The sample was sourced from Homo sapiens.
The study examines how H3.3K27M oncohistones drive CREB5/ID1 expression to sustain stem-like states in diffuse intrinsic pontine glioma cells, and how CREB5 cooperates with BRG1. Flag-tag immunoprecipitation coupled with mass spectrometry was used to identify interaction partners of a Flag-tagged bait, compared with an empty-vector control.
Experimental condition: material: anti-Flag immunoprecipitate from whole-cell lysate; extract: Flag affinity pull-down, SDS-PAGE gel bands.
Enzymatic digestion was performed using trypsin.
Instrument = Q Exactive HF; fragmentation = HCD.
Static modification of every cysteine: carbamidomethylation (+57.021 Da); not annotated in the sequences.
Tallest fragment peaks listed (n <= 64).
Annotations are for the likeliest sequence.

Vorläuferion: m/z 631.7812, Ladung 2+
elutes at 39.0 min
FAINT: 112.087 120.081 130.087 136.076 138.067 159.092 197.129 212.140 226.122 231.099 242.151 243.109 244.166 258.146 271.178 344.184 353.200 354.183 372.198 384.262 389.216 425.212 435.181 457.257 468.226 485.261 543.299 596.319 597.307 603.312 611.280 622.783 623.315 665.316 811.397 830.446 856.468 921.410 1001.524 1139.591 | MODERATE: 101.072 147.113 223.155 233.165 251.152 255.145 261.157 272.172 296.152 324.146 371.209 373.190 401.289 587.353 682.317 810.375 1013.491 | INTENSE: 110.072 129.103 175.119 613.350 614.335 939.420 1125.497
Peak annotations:
mz,ion
175.12,y1 +R
425.21,y3 +YS
611.28,y5 +GE
682.32,y6 +A
810.38,y7 +Q
939.42,y8 +E
1125.50,y9 +W
324.15,b2 +HW
921.41,y8-18
435.18,b3-18
296.15,a2
622.78,prec-18^2+
101.07,imm Q
110.07,imm H
112.09,imm R-17
136.08,imm Y
159.09,imm W
First choice: HWEQAGEYSR - 99%
Modified residues: none
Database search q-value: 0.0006
From protein: Intraflagellar transport protein 172 homolog (IFT172, Q9UG01)
Organism: Homo sapiens